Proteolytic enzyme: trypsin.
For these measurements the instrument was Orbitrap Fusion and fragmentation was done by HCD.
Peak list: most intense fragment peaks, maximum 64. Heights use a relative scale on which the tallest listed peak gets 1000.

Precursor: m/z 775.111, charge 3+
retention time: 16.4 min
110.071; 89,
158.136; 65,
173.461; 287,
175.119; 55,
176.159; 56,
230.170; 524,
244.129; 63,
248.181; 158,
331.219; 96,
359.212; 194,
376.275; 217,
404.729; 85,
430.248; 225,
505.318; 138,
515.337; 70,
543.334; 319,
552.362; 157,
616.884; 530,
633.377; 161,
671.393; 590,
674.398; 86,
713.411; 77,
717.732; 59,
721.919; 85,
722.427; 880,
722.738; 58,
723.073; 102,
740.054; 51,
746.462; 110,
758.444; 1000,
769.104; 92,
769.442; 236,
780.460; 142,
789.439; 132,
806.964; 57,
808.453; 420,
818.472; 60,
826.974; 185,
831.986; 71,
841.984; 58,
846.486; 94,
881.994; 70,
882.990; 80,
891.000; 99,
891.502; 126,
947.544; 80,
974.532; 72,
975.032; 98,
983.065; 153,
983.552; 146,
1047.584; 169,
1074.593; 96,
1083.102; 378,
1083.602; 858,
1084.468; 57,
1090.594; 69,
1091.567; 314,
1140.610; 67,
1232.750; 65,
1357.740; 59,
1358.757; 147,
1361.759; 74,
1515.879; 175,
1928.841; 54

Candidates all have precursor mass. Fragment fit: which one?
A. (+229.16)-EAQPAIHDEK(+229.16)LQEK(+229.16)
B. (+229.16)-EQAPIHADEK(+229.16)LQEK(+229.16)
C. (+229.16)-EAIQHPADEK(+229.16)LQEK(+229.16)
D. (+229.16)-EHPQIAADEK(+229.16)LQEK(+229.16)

C

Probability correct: 0.99
Identified fragments: 758.44 (y(9)(2+)); 671.39 (b(4)); 616.88 (y(6)(2+)); 230.17 (cleaved tag); 808.45 (b(5)); 543.33 (b(3)); 1091.57 (b(8)); 769.44 (prec-17(3+)); 430.25 (b(2)); 376.28 (y(1)); 359.21 (b(1)); 826.97 (y(10)(2+)); 1515.88 (y(9)); 633.38 (y(3)); 552.36 (y(5)(2+)); 983.07 (y(13)(2+)); 780.46 (a(5)); 505.32 (y(2)); 789.44 (b(10)(2+)); 891.50 (y(11)(2+) 13C); 746.46 (y(4)); 891.00 (y(11)(2+)); 975.03 (b(13)(2+) 13C); 331.22 (a(1)); 769.10 (prec-18(3+)); 110.07 (imm. H); 674.40 (y(7)(2+)); 404.73 (b(5)(2+)); 947.54 (y(12)(2+)); 974.53 (b(13)(2+)); 515.34 (a(3)); 881.99 (y(11)-18(2+)); 1232.75 (y(6))